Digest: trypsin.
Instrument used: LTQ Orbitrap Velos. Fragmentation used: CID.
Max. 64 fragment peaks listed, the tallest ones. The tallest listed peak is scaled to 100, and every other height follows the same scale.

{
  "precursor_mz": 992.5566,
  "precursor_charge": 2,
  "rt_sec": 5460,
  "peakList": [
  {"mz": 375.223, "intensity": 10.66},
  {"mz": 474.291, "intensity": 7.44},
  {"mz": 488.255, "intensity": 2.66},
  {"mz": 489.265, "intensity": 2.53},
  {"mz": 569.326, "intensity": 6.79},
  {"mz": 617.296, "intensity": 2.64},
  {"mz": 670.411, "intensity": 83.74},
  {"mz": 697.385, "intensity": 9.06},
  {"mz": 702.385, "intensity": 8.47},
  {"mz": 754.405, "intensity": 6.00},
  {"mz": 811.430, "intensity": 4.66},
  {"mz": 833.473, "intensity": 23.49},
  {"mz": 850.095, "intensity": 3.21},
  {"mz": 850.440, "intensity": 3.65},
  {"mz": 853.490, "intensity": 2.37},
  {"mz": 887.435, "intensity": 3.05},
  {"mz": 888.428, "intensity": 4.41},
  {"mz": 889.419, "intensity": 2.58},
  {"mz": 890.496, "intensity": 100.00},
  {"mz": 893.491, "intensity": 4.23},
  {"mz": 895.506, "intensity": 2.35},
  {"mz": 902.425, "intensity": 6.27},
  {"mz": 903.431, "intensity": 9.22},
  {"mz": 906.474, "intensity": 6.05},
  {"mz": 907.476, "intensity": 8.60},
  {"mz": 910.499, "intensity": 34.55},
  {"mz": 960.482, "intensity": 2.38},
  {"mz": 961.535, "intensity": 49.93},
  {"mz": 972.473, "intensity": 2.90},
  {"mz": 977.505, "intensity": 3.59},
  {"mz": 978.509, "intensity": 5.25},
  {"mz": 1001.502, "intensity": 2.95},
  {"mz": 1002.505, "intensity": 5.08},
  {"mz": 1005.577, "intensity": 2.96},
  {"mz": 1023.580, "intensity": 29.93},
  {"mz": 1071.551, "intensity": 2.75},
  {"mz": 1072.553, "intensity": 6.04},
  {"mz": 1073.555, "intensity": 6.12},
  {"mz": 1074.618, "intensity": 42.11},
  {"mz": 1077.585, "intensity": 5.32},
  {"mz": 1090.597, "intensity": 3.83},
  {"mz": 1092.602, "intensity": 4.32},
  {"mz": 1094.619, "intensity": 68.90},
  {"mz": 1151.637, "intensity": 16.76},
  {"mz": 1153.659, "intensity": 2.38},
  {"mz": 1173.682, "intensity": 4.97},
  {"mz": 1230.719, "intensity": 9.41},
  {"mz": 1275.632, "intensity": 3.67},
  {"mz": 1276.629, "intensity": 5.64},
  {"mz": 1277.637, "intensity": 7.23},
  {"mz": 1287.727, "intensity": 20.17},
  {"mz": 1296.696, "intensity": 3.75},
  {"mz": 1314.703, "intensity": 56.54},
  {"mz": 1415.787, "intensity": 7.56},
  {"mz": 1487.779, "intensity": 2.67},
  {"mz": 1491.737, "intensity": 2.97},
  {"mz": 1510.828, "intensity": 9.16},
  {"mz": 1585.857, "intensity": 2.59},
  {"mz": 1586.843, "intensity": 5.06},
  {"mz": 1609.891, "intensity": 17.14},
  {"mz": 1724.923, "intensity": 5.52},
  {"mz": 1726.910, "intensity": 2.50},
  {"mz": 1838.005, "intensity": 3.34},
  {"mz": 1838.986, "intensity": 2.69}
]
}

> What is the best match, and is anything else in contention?
GVVEALQGGVLAGYPVVDLK
Chance of being right: 99%

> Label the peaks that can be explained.
375.22 y3; 474.29 y4; 670.41 y6; 833.47 y7; 890.50 y8; 961.54 y9; 1074.62 y10; 1173.68 y11; 1287.73 y13; 1415.79 y14; 569.33 b6; 697.39 b7; 754.41 b8; 811.43 b9; 910.50 b10; 1023.58 b11; 1094.62 b12; 1151.64 b13; 1314.70 b14; 1510.83 b16; 1609.89 b17; 1724.92 b18; 1838.01 b19; 1005.58 b11-18; 1077.59 b12-17; 1296.70 b14-18